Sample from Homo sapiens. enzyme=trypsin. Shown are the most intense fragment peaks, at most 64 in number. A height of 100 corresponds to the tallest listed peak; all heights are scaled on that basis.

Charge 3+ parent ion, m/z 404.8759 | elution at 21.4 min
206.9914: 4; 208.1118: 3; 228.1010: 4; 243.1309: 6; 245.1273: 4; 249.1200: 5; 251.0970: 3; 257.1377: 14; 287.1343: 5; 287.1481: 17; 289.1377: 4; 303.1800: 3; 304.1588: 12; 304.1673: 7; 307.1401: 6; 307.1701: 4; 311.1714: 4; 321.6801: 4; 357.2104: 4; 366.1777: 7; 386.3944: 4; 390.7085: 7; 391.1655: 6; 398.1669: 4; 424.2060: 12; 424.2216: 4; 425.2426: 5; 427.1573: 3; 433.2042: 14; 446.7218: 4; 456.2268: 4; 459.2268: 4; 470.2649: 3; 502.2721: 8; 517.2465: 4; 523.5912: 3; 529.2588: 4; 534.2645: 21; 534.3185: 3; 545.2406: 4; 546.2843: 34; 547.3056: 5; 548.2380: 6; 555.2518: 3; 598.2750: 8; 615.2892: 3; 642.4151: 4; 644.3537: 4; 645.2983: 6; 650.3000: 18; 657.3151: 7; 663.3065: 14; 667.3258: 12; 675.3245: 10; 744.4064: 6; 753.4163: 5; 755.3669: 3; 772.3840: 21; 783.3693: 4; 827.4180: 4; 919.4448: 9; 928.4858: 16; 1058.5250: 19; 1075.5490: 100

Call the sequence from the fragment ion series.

A precursor at m/z 404.8759 with charge 3+ means a neutral mass of 1211.606 Da.

y ions, from the C-terminus, starting at water plus a proton (19.018):
y2 304.1588: +285.1410 = a mass that would fit E + R, or V + W
y3 433.2042: +129.0454 = E
y4 546.2843: +113.0801 = L/I
y5 675.3245: +129.0402 = E
y6 772.3840: +97.0595 = P
y7 928.4858: +156.1018 = R
y8 1075.5490: +147.0632 = F
Step from the last y ion to MH+: 137.06 = H

Combined: HFRPELE[285.1410 Da]. These steps give only the mass of each gap. Read L as L or I.

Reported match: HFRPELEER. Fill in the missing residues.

ER weighs 285.144, for the gap of 285.1410.
Whole peptide: calculated 1211.605 Da, measured 1211.606.

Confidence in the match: 0.99
Explained peaks: y8 at 1075.5490, y4 at 546.2843, y6 at 772.3840, y8-NH3 at 1058.5250, b5-NH3 at 650.3000, y7 at 928.4858, a2 at 257.1377, y3 at 433.2042, b3-NH3 at 424.2060, y2 at 304.1588, b5 at 667.3258, y5 at 675.3245, b6++ at 390.7085, y5-H2O at 657.3151, int EL at 243.1309, y2-NH3 at 287.1343, y7-NH3++ at 456.2268, b7-NH3++ at 446.7218, y4-NH3 at 529.2588